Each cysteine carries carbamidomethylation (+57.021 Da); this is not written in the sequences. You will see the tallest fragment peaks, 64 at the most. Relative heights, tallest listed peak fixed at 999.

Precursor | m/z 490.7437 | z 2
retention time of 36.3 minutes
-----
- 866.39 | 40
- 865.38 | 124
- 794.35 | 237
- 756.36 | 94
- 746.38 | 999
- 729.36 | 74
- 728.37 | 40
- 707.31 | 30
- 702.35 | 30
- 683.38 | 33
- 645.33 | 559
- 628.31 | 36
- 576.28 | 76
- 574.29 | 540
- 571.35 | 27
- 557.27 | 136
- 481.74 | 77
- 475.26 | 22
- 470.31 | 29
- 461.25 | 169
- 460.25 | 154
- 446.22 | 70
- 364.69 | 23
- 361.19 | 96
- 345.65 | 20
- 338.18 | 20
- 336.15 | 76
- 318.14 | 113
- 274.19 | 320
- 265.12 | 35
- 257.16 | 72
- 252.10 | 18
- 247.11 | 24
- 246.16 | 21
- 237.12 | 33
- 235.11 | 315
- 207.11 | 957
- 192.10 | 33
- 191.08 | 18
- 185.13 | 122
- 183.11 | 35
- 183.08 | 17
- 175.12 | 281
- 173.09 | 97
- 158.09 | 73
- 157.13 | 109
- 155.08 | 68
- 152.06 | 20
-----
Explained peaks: 175.12 (y_1) | 274.19 (y_2) | 460.25 (y_4) | 574.29 (y_5) | 645.33 (y_6) | 746.38 (y_7) | 235.11 (b_2) | 336.15 (b_3) | 158.09 (y_1-NH3) | 257.16 (y_2-NH3) | 557.27 (y_5-NH3) | 628.31 (y_6-NH3) | 728.37 (y_7-H2O) | 729.36 (y_7-NH3) | 364.69 (y_7-H2O^2+) | 446.22 (y_8-H2O^2+) | 318.14 (b_3-H2O) | 207.11 (a_2) | 481.74 (precursor-H2O^2+) | 155.08 (internal TA-H2O) | 173.09 (internal TA) | 237.12 (internal YT-CO) | 247.11 (internal YT-H2O) | 265.12 (internal YT)
Possible peptides:
1. AYTANGEVR | 99%
PTMs: none
Elemental formula: C41H65N13O15
Theoretical neutral mass: 979.4723 Da
Share of listed intensity explained: 78%
Bonds covered: 6 of 8
Neutral mass: 979.473 Da
Order not fixed by the main ion series: A1-Y2, G6-E7

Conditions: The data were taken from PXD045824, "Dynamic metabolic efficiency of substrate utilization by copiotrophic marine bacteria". The study covers Alteromonas macleodii and Ruegeria pomeroyi DSS-3. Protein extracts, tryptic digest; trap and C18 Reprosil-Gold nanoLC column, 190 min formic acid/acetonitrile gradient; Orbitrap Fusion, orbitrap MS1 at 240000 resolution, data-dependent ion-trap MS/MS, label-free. Digestion was done with trypsin. Instrument = Orbitrap Fusion.